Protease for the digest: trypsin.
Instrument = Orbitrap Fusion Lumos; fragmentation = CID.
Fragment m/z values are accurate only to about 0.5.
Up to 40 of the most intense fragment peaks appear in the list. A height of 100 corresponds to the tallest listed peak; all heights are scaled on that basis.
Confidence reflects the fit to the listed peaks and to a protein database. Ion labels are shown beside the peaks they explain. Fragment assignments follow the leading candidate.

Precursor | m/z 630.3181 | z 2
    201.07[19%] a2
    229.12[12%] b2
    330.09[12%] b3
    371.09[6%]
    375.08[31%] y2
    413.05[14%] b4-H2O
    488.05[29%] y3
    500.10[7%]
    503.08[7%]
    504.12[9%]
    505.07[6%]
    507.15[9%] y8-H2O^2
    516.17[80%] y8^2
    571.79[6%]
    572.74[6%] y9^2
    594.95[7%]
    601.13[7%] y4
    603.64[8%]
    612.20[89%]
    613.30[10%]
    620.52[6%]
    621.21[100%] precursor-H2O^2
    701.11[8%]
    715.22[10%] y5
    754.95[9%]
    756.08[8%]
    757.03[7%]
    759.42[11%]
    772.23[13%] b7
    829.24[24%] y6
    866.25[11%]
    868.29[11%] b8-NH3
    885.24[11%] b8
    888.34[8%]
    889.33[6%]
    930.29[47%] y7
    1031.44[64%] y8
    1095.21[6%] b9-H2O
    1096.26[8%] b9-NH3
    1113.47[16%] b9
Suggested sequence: DLTTNNILC[+125.0477]K (confidence 0.99)
Monoisotopic mass: 1258.6227 Da
Precursor error: -0.9 ppm
Backbone bonds with an ion: 9 of 9
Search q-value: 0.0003
Observed mass: 1258.622 Da
Residues the ladder does not order: none